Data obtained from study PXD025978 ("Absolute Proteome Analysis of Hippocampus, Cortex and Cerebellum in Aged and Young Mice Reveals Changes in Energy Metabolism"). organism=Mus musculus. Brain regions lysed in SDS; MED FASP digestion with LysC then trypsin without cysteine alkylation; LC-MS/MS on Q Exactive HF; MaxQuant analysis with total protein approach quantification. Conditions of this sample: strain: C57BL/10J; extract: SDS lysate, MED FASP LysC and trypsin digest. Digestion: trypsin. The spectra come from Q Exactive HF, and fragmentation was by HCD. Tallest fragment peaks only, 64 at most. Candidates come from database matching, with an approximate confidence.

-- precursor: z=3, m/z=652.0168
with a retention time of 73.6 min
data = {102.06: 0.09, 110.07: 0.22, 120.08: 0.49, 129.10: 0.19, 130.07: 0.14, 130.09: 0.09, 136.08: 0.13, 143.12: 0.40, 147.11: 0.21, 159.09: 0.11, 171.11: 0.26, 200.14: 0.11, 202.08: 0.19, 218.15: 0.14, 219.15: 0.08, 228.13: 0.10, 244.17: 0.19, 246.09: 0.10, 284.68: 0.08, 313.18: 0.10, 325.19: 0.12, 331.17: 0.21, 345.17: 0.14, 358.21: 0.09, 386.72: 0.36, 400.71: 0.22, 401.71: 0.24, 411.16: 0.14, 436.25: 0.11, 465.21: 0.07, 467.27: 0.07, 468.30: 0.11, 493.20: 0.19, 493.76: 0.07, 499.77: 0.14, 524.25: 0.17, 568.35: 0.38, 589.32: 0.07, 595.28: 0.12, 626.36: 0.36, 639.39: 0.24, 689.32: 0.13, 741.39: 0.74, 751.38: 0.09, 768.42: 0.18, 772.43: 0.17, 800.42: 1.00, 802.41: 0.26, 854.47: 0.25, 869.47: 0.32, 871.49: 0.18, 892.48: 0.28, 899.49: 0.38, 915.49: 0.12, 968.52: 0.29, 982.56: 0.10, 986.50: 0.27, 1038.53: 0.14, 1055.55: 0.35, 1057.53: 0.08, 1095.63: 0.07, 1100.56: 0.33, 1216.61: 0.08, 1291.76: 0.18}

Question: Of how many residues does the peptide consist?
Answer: It contains 18 residues.

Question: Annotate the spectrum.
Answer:
110.07	imm(H)
120.08	imm(F)
129.10	y1-H2O
130.09	y1-NH3
147.11	y1
159.09	imm(W)
200.14	y2-H2O
202.08	internal-SN
218.15	y2
228.13	internal-NI
400.71	b7++
411.16	internal-DGTH
467.27	b5
468.30	y4
589.32	internal-RVWF
626.36	y6
741.39	y7
772.43	a7
800.42	b7
854.47	y8
871.49	a8
899.49	b8
968.52	y9
1038.53	y10-NH3
1055.55	y10
1100.56	b10

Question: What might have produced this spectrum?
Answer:
1) GGPRVWFVSNIDGTHIAK - 99%

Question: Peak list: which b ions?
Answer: b5, b7, b8 and b10.